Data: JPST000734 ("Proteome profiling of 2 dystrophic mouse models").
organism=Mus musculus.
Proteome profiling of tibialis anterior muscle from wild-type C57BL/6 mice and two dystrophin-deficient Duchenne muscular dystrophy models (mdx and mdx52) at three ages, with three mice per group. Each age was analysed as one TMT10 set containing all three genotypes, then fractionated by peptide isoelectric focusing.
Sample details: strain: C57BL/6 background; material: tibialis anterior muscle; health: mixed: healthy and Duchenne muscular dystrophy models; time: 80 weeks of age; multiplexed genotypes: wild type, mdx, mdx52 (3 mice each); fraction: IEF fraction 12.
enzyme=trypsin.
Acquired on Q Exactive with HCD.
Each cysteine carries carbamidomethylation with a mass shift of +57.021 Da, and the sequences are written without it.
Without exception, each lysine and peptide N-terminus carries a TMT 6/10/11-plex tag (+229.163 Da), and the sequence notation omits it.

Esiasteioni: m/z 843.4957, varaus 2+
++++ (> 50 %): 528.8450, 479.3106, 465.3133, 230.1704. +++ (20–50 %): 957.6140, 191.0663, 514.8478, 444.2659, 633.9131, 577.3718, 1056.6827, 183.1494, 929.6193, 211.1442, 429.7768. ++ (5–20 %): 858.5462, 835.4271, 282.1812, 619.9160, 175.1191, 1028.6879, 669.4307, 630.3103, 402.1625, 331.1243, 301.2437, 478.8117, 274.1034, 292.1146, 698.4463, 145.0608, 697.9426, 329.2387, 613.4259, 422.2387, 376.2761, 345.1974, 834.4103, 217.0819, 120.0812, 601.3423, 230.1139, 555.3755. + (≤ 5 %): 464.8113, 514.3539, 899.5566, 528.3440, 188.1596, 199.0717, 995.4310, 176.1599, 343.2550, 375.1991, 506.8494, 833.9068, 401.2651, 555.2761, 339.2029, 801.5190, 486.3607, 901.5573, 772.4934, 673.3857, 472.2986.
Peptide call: VDKGVVPLAGTDG 0.99
Theoretical neutral mass: 1684.9765 Da; Intensity explained: 61%; Bonds covered: 11 of 12; Protein's organism: Mus musculus; Precursor neutral mass: 1684.977 Da; Specificity: one end was not made by the enzyme; Order not fixed by the main ion series: D12-G13
Explained peaks: 528.8450 b6 2+ | 230.1704 whole tag | 957.6140 b5 | 191.0663 y2 | 444.2659 b2 | 633.9131 b8 2+ | 577.3718 b7 2+ | 1056.6827 b6 | 183.1494 int PL-CO | 929.6193 a5 | 211.1442 int PL | 858.5462 b4 | 282.1812 int PLA | 1028.6879 a6 | 669.4307 b9 2+ | 630.3103 y7 | 402.1625 y5-H2O | 331.1243 y4-H2O | 301.2437 a1 | 274.1034 y3-H2O | 292.1146 y3 | 698.4463 b10 2+ iso1 | 697.9426 b10 2+ | 329.2387 b1 | 613.4259 int KGVV | 217.0819 int TD | 230.1139 int AGT | 514.3539 int KGV | 199.0717 int TD-H2O | 555.2761 int PLAGTD | 339.2029 int PLAG | 801.5190 b3